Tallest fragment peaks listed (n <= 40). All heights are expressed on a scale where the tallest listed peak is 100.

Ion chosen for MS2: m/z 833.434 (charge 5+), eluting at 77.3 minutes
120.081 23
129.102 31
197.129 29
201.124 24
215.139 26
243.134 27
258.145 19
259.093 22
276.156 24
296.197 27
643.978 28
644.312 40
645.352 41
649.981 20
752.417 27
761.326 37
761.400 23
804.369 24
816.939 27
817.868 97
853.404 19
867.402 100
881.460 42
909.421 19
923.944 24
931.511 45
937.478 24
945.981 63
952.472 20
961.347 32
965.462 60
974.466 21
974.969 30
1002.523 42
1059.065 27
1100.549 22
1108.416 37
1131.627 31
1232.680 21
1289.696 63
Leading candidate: YC(cam)DHENAAFKDVALVLTVLLEEETLGTSLGLKEVEEK
P(correct): 0.99
Lower-ranked matches: none found
Mods: carbamidomethylation on C2
Matched intensity: 84%
Bond coverage: 19 of 36
Observed mass: 4162.134 Da
Stretches of unproven order: Y1-A8, K10-A13, T24-L25, S28-L29, G30-L31, K32-E35, E36-K37
Matched peaks:
120.081 imm(F)
129.102 y1-H2O
197.129 internal-LT-H2O
201.124 internal-TV
215.139 internal-LT
243.134 internal-LE
258.145 y2-H2O
259.093 internal-EE
276.156 y2
645.352 y12++
649.981 b17+++
752.417 y14++
761.326 b13++
761.400 y6
816.939 y15++
817.868 b14++
867.402 b15++
881.460 y16++
923.944 b16++
931.511 y8
945.981 y17++
961.347 b8
965.462 b17-H2O++
974.466 b17++
974.969 b17++ isotope
1002.523 y18++
1059.065 y19++
1108.416 b9
1131.627 y10
1232.680 y11
1289.696 y12

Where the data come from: The sample was obtained from Homo sapiens. Conditions of this sample: clinical group: histologically normal; time: adult; material: natural killer cells; extract: basic reversed-phase peptide fractionation; method: basic reversed-phase fractionation, LTQ Orbitrap Elite; fraction: 14. Enzyme used for proteolysis: trypsin. Fragmented by HCD.